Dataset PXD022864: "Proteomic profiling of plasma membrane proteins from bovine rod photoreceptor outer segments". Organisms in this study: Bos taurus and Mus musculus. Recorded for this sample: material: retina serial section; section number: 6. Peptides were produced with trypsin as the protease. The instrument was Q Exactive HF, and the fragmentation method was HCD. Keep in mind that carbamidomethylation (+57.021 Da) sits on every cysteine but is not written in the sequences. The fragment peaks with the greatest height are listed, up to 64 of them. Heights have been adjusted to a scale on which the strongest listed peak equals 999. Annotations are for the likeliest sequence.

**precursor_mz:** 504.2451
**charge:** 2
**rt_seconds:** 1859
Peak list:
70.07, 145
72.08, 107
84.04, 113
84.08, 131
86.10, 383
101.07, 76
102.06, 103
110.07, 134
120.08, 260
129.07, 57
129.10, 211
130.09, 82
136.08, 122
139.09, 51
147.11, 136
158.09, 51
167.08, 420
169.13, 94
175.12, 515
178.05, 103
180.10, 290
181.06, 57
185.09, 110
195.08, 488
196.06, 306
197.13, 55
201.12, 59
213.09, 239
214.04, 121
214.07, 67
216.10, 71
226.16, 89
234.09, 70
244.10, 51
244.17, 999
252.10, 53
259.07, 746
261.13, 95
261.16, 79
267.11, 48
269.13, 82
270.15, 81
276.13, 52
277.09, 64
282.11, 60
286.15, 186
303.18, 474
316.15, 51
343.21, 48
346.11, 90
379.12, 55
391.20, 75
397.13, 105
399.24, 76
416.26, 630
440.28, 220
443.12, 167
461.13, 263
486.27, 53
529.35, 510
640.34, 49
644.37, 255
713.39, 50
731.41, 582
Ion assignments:
84.04,immonium E-H2O
86.10,immonium L/I
101.07,immonium Q
102.06,a1
158.09,y1-NH3
175.12,y1
213.09,b2-CH4SO
259.07,b2-H2O
277.09,b2
286.15,y2-NH3
303.18,y2
346.11,b3-H2O
399.24,y3-NH3
416.26,y3
461.13,b4-H2O
529.35,y4
644.37,y5
713.39,y6-H2O
731.41,y6
Leading candidate: EM[Oxidation]SDIIQR - 0.99
Chemical formula: C40H70N12O16S
Calculated monoisotopic mass: 1006.4753 Da
Cleavages seen: 6 of 7